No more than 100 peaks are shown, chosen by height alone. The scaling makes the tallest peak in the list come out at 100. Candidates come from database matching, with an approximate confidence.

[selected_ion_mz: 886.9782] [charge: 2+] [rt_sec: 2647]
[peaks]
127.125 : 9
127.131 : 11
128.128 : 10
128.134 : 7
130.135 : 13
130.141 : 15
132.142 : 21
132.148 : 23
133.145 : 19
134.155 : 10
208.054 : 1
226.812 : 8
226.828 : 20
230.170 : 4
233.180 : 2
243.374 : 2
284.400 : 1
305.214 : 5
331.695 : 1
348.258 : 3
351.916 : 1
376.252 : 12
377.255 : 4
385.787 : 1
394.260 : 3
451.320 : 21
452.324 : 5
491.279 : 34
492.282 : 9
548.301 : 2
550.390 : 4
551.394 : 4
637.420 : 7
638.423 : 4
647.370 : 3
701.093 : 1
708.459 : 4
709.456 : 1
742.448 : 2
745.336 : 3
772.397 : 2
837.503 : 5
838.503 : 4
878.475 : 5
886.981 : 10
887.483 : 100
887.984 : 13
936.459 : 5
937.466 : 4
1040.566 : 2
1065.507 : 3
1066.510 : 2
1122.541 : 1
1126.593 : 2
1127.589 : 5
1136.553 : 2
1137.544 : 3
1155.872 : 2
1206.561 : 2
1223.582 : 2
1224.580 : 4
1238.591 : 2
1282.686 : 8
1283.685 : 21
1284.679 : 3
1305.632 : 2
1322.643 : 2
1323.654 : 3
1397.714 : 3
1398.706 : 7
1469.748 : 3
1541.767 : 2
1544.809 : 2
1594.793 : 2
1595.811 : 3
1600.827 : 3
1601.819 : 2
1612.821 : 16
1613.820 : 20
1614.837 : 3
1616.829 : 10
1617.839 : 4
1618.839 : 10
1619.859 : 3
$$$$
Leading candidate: [TMTpro]-AN[Deamidated]GVSSDEASVK[TMTpro] (prob. 99%)
Formula: C62[13C]14H127N15[15N]4O28; Explained intensity: 51%; Backbone bonds with an ion: 9 of 11; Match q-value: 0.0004; Protein: Chalcone isomerase domain-containing protein (Bd1761, Q6MM80); Organism: Bdellovibrio bacteriovorus; Residues the ladder does not order: S5-D7
Fragment ions: reporter ion (127.125), reporter ion (127.131), reporter ion (128.128), reporter ion (128.134), reporter ion (130.135), reporter ion (130.141), reporter ion (132.142), reporter ion (132.148), reporter ion (133.145), reporter ion (134.155), cleaved tag (305.214), a1 (348.258), b1 (376.252), b1 iso1 (377.255), y1 (451.320), y1 iso1 (452.324), b2 (491.279), b2 iso1 (492.282), b3 (548.301), y2 (550.390), y3 (637.420), y3 iso1 (638.423), b4 (647.370), y4 (708.459), y5 (837.503), y5 iso1 (838.503), p-NH3++ (878.475), p++ (886.981), b7 (936.459), b7 iso1 (937.466), b8 (1065.507), b8 iso1 (1066.510), y8 (1126.593), b9 (1136.553), b10-NH3 (1206.561), b10 (1223.582), y10 (1282.686), b11-NH3 (1305.632), b11 (1322.643), b11 iso1 (1323.654), y11 (1397.714)

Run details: Protein digestion was performed with trypsin. MS/MS acquired on Orbitrap Fusion Lumos.